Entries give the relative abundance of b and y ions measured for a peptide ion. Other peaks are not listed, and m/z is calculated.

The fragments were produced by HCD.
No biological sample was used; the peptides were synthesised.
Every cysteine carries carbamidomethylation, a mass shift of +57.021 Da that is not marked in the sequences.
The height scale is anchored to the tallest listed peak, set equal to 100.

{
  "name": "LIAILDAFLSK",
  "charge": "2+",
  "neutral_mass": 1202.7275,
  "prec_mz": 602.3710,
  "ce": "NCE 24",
  "mass": [147.113,227.175,234.145,298.213,347.229,411.297,489.287,494.297,524.381,545.829,565.334,639.408,680.361,793.445,906.529,977.567,1090.651],
  "i": [2,74,5,43,2,21,6,4,6,4,5,1,23,45,22,100,3],
  "assignment": ["y1","b2","y2","b3","y3","b4","y9^2","y4","b5","y10^2","y5","b6","y6","y7","y8","y9","y10"]
}

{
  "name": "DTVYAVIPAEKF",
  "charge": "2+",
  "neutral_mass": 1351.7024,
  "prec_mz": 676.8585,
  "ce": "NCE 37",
  "mass": [166.086,217.082,294.181,316.150,402.237,423.224,479.214,494.261,550.251,591.314,649.319,704.398,803.466,874.503,1037.567,1136.635],
  "i": [4,35,33,18,1,16,7,6,9,100,2,15,4,9,5,1],
  "assignment": ["y1","b2","y2","b3","y7^2","y3","b4","y4","b5","y5","b6","y6","y7","y8","y9","y10"]
}

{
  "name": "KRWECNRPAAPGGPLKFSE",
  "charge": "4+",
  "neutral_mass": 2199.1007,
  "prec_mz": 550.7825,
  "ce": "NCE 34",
  "mass": [148.060,235.092,285.203,300.666,344.172,360.700,376.522,382.161,389.211,400.201,423.880,456.231,466.248,475.239,494.246,501.766,510.256,515.754,564.280,564.291,577.282,585.811,599.799,623.340,635.317,656.012,683.844,685.023,691.343,712.354,720.393,740.865,777.414,789.391,834.436,845.933,909.981,931.488],
  "i": [23,12,2,1,1,40,1,4,5,5,11,3,17,14,6,1,16,6,1,1,2,7,14,14,100,4,1,3,1,20,10,46,4,1,8,7,1,1],
  "assignment": ["y1","y2","b2","b4^2","b7^3","y6^2","b8^3","y3","y7^2","b9^3","b10^3","b11^3","y9^2","b12^3","b13^3","y10^2","y4","b7^2","b8^2","b15^3","y16^3","y12^2","b9^2","y5","b10^2","b17^3","b11^2","b18^3","y18^3","b12^2","y6","b13^2","y7","b14^2","y8","b15^2","b16^2","y9"]
}

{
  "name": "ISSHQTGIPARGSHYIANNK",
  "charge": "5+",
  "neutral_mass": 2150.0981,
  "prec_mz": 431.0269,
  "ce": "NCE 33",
  "mass": [147.113,201.123,261.156,361.695,375.199,430.225,443.234,446.236,477.248,502.251,531.602,533.618,559.320,576.304,615.821,646.839,664.347,711.342,722.383,749.400],
  "i": [26,12,27,6,23,23,22,100,9,4,5,6,64,19,9,9,74,10,19,14],
  "assignment": ["y1","b2","y2","y6^2","y3","y7^2","y12^3","y4","b14^3","y9^2","b15^3","y15^3","y5","y16^3","y11^2","b13^2","y12^2","b7","y6","y14^2"]
}

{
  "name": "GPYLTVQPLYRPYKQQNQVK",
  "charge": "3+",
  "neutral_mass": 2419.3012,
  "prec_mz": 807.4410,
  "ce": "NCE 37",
  "mass": [147.113,155.081,246.181,318.145,374.240,431.229,488.283,532.277,616.341,631.345,726.391,744.400,759.404,831.460,872.495,895.489,945.023,995.547,1035.558,1052.089,1132.604,1132.611,1133.621,1288.705,1288.712,1451.775,1661.912,1789.971],
  "i": [9,100,9,85,3,9,14,5,7,2,7,14,5,50,4,15,16,40,2,17,12,12,14,9,9,4,17,3],
  "assignment": ["y1","b2","y2","b3","y3","b4","y4","b5","y5","b6","y11^2","y6","b7","y13^2","y7","y14^2","y15^2","y16^2","y8","y17^2","b10","y9","y18^2","b11","y10","y11","y13","y14"]
}

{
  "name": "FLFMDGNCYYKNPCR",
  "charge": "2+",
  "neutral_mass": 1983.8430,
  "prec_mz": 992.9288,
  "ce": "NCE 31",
  "mass": [175.119,261.160,335.150,408.228,432.202,546.245,580.752,666.285,674.340,723.798,789.318,837.404,862.853,919.395,985.391,1000.467,1160.498,1274.541,1331.562,1446.589,1553.655,1577.629,1724.698],
  "i": [21,96,4,40,100,61,3,39,35,22,32,35,69,10,4,30,27,13,52,43,3,25,14],
  "assignment": ["y1","b2","y2","b3","y3","y4","y8^2","y10^2","y5","y11^2","y12^2","y6","y13^2","y14^2","b8","y7","y8","y9","y10","y11","b12","y12","y13"]
}

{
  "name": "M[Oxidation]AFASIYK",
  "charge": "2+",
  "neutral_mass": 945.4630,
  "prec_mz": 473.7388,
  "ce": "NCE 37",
  "mass": [147.113,219.080,310.176,364.703,366.148,423.260,437.185,510.292,524.217,581.329,728.398,799.435],
  "i": [57,26,100,1,15,12,2,25,1,29,14,5],
  "assignment": ["y1","b2","y2","y6^2","b3","y3","b4","y4","b5","y5","y6","y7"]
}

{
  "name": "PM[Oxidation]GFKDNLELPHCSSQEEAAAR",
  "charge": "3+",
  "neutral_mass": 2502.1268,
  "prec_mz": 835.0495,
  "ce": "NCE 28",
  "mass": [175.119,245.095,388.230,581.284,623.267,671.794,698.340,728.336,778.355,806.350,948.438,963.934,1101.516,1108.469,1130.027,1161.561,1342.580],
  "i": [13,28,13,18,30,100,17,35,15,24,38,14,12,37,21,26,31],
  "assignment": ["y1","b2","y4","b10^2","y11^2","y12^2","b12^2","y13^2","b13^2","b7","y9","y17^2","y19^2","y10","y20^2","b10","y12"]
}

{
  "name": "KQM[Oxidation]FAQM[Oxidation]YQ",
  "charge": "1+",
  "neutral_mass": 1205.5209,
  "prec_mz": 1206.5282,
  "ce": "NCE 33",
  "mass": [147.076,257.161,310.140,404.196,457.175,551.265,585.234,622.302,656.271,750.360,803.339,897.396,1060.459],
  "i": [29,18,51,27,71,54,24,100,21,78,25,37,50],
  "assignment": ["y1","b2","y2","b3","y3","b4","y4","b5","y5","b6","y6","b7","b8"]
}

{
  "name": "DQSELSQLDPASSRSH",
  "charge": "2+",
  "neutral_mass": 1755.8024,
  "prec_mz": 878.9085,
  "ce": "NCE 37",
  "mass": [156.077,243.109,244.093,331.125,460.167,486.242,573.274,644.311,741.364,856.391,969.475,1097.533,1184.543,1184.565,1297.650],
  "i": [28,3,24,7,9,4,6,3,100,12,5,6,10,10,2],
  "assignment": ["y1","y2","b2","b3","b4","y4","y5","y6","y7","y8","y9","y10","b11","y11","y12"]
}

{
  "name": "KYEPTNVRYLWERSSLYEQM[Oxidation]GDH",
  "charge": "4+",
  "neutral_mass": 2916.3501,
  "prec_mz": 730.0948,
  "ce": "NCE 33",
  "mass": [156.077,271.104,292.166,328.125,330.179,421.208,475.161,494.764,603.219,632.838,669.791,729.372,732.262,772.387,790.399,800.706,815.073,833.057,864.085,876.071,895.325,930.426,955.481,1012.023,1158.076,1200.556],
  "i": [100,12,7,13,1,6,3,1,1,1,1,1,1,1,1,1,1,12,1,5,1,8,1,3,2,1],
  "assignment": ["y1","y2","b2","y3","b8^3","b3","y4","b8^2","y5","b10^2","y11^2","b17^3","y6","b18^3","b12^2","y19^3","b19^3","y20^3","b20^3","y21^3","y7","y22^3","b15^2","b16^2","b18^2","y19^2"]
}